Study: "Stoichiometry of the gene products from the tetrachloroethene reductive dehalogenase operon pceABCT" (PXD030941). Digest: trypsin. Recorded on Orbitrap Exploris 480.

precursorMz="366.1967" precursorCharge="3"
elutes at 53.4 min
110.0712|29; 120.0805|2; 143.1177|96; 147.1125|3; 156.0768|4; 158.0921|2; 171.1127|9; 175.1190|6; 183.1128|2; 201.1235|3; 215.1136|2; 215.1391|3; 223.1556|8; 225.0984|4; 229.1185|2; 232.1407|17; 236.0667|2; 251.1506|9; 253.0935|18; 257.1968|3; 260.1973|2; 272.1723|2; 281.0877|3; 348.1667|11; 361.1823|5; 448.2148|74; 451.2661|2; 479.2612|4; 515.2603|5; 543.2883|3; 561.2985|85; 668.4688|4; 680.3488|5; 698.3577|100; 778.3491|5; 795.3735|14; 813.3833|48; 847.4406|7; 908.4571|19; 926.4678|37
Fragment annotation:
175.12: y1 +R
232.14: y2 +G
361.18: y3 +E
448.21: y4 +S
561.30: y5 +L
698.36: y6 +H
813.38: y7 +D
926.47: y8 +L
171.11: b2 +GI
158.09: y1-NH3
215.11: y2-NH3
543.29: y5-H2O
680.35: y6-H2O
795.37: y7-H2O
908.46: y8-H2O
143.12: a2
183.11: int LS-H2O
201.12: int LS
223.16: int HL-CO
225.10: int DH-CO
229.12: int LD
251.15: int HL
253.09: int DH
479.26: int ILDH
110.07: H immonium
Best hit: GILDHLSEGR (0.99)
Mods: none; Theoretical neutral mass: 1095.5673 Da; Mass error: +0.9 ppm; Bond coverage: 8 of 9; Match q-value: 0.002